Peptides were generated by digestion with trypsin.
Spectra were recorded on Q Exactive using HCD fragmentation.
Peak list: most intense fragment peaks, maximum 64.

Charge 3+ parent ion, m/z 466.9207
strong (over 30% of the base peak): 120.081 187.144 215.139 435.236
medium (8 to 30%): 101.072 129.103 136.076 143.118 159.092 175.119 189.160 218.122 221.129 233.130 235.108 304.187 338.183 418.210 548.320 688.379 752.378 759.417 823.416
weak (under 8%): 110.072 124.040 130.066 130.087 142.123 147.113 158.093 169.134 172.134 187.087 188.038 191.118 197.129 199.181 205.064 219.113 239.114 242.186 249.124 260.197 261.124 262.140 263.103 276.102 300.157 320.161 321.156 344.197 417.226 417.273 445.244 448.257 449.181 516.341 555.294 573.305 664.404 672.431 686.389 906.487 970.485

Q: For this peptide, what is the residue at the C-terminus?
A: Residue: arginine (R).

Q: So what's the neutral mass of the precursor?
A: Using (m/z − 1.00728) × 3, the mass is 1397.740 Da.

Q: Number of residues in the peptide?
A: Residues: 12.

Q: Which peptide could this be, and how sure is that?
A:
1. TLITFAGM[Oxidation]IPYR (0.99)

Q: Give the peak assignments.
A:
- F immonium, 120.08
- Y immonium, 136.08
- y1-NH3, 158.09
- y1, 175.12
- a2, 187.14
- int(FA-CO), 191.12
- b2-H2O, 197.13
- int(GM[Oxidation]), 205.06
- b2, 215.14
- y3²⁺, 218.12
- int(FA), 219.11
- int(TF-CO), 221.13
- int(PY-CO), 233.13
- int(TF), 249.12
- int(PY), 261.12
- int(AGM[Oxidation]), 276.10
- int(TFA), 320.16
- y2-NH3, 321.16
- y2, 338.18
- y3-H2O, 417.23
- y3-NH3, 418.21
- y3, 435.24
- y4, 548.32
- b7-H2O, 686.39
- y6-CH4SO, 688.38
- y6, 752.38
- y7-CH4SO, 759.42
- y7, 823.42
- y8-CH4SO, 906.49
- y8, 970.49

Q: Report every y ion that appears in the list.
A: y1, y2, y3, y4, y6, y7 and y8.